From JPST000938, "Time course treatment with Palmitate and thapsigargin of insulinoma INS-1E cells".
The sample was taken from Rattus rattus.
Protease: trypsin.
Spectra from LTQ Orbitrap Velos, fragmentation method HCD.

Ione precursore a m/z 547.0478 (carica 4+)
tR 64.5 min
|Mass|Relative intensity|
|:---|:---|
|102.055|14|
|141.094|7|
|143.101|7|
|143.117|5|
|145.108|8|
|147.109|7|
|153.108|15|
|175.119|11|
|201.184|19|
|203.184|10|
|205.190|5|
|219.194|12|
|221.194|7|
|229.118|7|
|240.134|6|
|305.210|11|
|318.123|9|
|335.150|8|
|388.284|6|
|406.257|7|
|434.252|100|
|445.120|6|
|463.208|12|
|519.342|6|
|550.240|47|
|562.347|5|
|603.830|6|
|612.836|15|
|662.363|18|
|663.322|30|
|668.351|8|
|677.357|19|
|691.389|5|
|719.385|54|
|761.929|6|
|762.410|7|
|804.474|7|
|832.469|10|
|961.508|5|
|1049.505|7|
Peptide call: [iTRAQ8plex]-EIDGLEEK[iTRAQ8plex]LSQC[Carbamidomethyl]R
Chance of being right: 0.99
Next best: none in contention
Modifications: an iTRAQ 8-plex tag on the N-terminus, an iTRAQ 8-plex tag on K8 and carbamidomethylation on C12
Monoisotopic mass: 2184.1670 Da
Backbone bonds with an ion: 10 of 12
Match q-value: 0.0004
From protein: Coiled-coil domain-containing protein 167 (Ccdc167, A0ABK0M027)
Residues: 14-26
Precursor neutral mass: 2184.162 Da
Assignments: 102.06 -> Imm-E; 175.12 -> y1; 229.12 -> int(ID); 305.21 -> tag ion; 318.12 -> y2-NH3; 335.15 -> y2; 406.26 -> a1; 434.25 -> b1; 463.21 -> y3; 519.34 -> a2; 550.24 -> y4; 562.35 -> int(EK[iTRAQ8plex]); 603.83 -> y7-H2O^2; 612.84 -> y7^2; 662.36 -> b3; 663.32 -> y5; 668.35 -> y8-H2O^2; 677.36 -> y8^2; 691.39 -> a4; 719.39 -> b4; 761.93 -> b8^2; 762.41 -> y10^2; 804.47 -> a5; 832.47 -> b5; 961.51 -> b6